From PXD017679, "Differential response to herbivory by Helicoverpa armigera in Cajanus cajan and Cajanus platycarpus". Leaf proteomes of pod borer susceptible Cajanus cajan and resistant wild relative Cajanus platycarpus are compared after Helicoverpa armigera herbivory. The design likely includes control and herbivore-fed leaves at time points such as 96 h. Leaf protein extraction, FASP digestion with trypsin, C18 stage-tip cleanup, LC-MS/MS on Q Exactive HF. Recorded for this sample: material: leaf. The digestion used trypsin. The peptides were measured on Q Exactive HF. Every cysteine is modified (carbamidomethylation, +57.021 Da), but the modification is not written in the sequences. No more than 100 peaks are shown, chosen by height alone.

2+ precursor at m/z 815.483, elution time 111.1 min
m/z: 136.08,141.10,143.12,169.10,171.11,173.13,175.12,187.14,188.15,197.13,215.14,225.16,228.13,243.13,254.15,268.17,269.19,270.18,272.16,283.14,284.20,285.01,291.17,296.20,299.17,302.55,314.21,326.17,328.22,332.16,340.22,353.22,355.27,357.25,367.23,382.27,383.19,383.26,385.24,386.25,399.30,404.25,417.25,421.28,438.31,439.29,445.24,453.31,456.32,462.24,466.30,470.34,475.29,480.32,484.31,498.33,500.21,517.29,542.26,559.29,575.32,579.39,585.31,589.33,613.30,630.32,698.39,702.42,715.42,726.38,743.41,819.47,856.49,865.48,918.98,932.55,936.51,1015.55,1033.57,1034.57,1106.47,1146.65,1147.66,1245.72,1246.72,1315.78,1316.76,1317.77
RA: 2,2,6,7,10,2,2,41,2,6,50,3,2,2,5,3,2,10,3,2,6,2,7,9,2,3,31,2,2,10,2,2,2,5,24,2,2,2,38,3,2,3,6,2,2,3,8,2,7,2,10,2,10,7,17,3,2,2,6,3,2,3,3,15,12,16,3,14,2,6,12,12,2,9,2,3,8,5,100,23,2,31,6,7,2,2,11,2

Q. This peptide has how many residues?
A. Number of residues: 16.

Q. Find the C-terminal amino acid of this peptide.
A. Lysine [K].

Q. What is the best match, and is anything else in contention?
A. TLVAVLPAYLNALSGK
How sure: high

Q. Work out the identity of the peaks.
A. 136.08 Y immonium | 141.10 int. PA-CO | 143.12 int. VA-CO | 169.10 int. PA | 171.11 int. VA | 187.14 a2 | 188.15 a2 13C | 197.13 b2-H2O | 215.14 b2 | 228.13 int. LN | 254.15 int. ALS-H2O | 270.18 int. VAV | 272.16 int. ALS | 284.20 int. LVA | 291.17 y3 | 296.20 b3-H2O | 299.17 int. LNA | 314.21 b3 | 332.16 int. PAY | 357.25 a4 | 367.23 b4-H2O | 383.26 int. LVAV | 385.24 b4 | 386.25 b4 13C | 404.25 y4 | 445.24 int. LPAY | 456.32 a5 | 462.24 int. AYLN | 466.30 b5-H2O | 475.29 y5 | 484.31 b5 | 517.29 y10²⁺ | 559.29 int. PAYLN | 579.39 b6-H2O | 589.33 y6 | 630.32 int. PAYLNA | 702.42 y7 | 865.48 y8 | 936.51 y9 | 1015.55 y10-H2O | 1033.57 y10 | 1034.57 y10 13C | 1146.65 y11 | 1147.66 y11 13C | 1245.72 y12 | 1246.72 y12 13C | 1316.76 y13 | 1317.77 y13 13C

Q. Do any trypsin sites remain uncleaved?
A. The peptide contains none.

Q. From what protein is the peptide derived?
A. Protein translocase subunit SecA (KK1_003897, A0A151SSB4), residues 171 to 186.

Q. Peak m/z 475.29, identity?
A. The ion observed at m/z 475.29 is y5. It represents the last 5 residues (ALSGK), charge 1+.

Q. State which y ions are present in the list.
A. y3, y4, y5, y6, y7, y8, y9, y10, y11, y12 and y13.